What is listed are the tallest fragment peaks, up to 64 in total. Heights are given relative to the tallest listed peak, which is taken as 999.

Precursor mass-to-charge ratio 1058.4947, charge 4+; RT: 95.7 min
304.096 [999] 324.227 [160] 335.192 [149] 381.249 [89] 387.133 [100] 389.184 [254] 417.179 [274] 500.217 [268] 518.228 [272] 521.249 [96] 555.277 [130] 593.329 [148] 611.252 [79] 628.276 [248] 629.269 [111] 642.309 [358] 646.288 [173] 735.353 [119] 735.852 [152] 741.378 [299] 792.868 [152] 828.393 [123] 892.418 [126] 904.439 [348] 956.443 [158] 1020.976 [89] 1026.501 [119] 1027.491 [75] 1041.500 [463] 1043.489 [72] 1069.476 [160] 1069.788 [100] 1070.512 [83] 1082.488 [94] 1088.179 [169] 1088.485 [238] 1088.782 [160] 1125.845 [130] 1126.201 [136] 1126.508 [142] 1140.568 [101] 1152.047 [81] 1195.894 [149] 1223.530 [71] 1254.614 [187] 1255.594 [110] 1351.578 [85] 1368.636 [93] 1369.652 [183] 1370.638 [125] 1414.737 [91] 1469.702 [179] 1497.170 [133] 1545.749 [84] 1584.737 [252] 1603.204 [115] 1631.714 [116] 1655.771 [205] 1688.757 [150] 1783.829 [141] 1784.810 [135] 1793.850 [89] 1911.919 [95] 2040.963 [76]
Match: DMGLTQPILGPDGFNDEKYVEGAGAAN[Deamidated]TNNVHYVSGYSTK
Est. probability: 95%
Elemental formula: C184H276N48O65S | Theoretical neutral mass: 4229.9488 Da | Precursor error: +0.2 ppm | Share of listed intensity explained: 74% | Backbone bonds with an ion: 25 of 39 | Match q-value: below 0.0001 | Order not fixed by the main ion series: D1-G3, P7-I8, P11-D12, G13-K18, G22-A23, G24-A25, G36-Y37, S38-K40
Assignments:
304.096: b3
324.227: int PIL
335.192: y3
381.249: int PILG
389.184: a4
417.179: b4
500.217: b5-H2O
518.228: b5
521.249: y9^2
555.277: y5
593.329: int PILGPD
628.276: b6-H2O
629.269: b6-NH3
642.309: y6
646.288: b6
735.353: y13^2
735.852: y13^2 13C
741.378: y7
792.868: y14^2
828.393: y15^2
892.418: y17^2
904.439: y8
956.443: y19^2
1020.976: y20^2
1041.500: y9
1070.512: y21^2
1125.845: y32^3
1140.568: y10
1152.047: y22^2
1195.894: y34^3
1254.614: y11
1368.636: y12
1469.702: y13
1497.170: y28^2
1584.737: y14
1603.204: y30^2
1631.714: y31^2
1655.771: y15
1783.829: y17
1784.810: y34-NH3^2

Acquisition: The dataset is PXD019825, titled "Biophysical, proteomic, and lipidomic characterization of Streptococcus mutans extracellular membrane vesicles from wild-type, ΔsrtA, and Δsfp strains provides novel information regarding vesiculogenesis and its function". Species: Streptococcus mutans serotype C. Sample conditions: material: cytoplasmic membrane; medium: Terleckyj defined medium; genotype: srtA deletion. Proteolysis was carried out with trypsin. The mass spectrometer was Q Exactive HF.